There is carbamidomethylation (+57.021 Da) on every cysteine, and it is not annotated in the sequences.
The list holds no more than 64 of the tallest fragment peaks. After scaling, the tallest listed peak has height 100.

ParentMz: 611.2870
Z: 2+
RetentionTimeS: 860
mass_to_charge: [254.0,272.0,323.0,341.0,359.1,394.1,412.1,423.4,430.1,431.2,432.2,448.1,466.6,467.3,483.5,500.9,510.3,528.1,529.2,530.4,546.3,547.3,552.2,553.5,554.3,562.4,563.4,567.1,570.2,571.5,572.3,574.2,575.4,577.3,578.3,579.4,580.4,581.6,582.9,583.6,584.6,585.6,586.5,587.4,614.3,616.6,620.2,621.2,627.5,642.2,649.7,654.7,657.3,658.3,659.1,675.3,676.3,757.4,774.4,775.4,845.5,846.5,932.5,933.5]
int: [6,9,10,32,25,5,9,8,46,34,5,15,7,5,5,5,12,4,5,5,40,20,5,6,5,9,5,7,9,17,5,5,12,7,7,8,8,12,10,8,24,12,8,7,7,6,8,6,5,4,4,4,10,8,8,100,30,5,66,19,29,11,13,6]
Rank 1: (fo)-SSSSAVEDQKR
Confidence: fair
Not ruled out: S(fo)SSSAVEDQKR, speculative
Source protein: Protein bassoon (Bsn, O88737)
Residues: 765-775
Taxon: Mus musculus
Labelled peaks, assuming the first: b3-H2O+ (272.0), b4-H2O+ (359.1), y7++ (423.4), b5-H2O+ (430.1), b5+ (448.1), y9++ (510.3), y4+ (546.3), y5-H2O+ (657.3), y5+ (675.3), y6-NH3+ (757.4), y6+ (774.4), y6+ M+1 (775.4), y7+ (845.5), y7+ M+1 (846.5), y8+ (932.5), y8+ M+1 (933.5)

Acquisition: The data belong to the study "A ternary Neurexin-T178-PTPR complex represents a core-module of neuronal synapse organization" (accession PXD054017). Organisms in this study: Mus musculus and Rattus norvegicus. Conditions of this sample: material: brain membrane fraction; genotype: NRX3 knockout; treatment: affinity purification with anti-NRX3; method: Orbitrap Elite, CID top10. Proteins were proteolysed with trypsin. Fragmentation | CID. Fragment tolerance: 0.5 m/z.